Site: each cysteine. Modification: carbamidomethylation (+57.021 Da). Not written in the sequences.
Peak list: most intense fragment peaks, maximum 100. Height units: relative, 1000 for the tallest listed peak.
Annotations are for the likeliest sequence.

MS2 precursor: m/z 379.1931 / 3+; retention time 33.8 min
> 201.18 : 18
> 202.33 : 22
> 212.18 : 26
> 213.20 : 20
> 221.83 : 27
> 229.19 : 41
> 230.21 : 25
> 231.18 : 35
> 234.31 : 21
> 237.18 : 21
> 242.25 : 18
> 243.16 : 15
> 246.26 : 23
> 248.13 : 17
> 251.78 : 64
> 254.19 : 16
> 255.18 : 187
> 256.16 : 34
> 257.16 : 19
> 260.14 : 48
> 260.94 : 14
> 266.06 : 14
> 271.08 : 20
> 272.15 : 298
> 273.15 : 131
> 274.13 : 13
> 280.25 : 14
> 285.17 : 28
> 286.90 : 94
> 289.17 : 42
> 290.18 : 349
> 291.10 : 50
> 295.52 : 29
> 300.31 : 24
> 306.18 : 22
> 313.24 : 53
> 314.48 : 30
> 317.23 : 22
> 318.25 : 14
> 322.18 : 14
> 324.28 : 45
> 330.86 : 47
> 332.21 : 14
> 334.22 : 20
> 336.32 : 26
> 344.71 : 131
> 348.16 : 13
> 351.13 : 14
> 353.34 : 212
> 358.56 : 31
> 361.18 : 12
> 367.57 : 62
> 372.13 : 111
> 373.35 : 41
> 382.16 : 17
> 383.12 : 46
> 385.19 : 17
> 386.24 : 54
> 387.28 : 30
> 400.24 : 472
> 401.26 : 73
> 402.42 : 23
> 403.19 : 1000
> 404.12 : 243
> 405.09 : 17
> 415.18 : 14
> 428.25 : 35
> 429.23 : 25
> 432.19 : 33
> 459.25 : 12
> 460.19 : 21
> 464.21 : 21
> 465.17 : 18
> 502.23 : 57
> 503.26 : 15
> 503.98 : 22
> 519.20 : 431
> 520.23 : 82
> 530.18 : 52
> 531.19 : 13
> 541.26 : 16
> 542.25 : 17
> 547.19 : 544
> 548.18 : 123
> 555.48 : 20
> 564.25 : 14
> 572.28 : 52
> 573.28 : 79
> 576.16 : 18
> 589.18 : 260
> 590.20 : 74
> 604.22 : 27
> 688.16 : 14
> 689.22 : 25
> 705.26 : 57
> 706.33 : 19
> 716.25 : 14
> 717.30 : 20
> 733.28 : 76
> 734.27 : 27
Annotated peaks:
290.18 → y2
403.19 → y3
589.18 → y4
272.15 → b2
400.24 → b3
547.19 → b4
733.28 → b5
255.18 → b2-17
372.13 → a3
401.26 → b3 M+1
404.12 → y3 M+1
548.18 → b4 M+1
590.20 → y4 M+1
734.27 → b5 M+1
Proposed peptide: DRQFWLDR
How sure: strong
Protein match: Dimodular nonribosomal peptide synthase (dhbF, P45745); Position in protein: 195-202; Protein's organism: Bacillus subtilis; Order taken from the database: D1-R2, D7-R8

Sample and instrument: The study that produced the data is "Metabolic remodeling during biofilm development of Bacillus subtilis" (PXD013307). Organism: Bacillus subtilis subsp. subtilis NCIB 3610 = ATCC 6051 = DSM 10. Conditions of this sample: strain: NCIB 3610; material: pellicle biofilm cells; time: 32 h. The digest was prepared with trypsin. Fragmentation: HCD. Fragment m/z values are accurate only to about 0.5.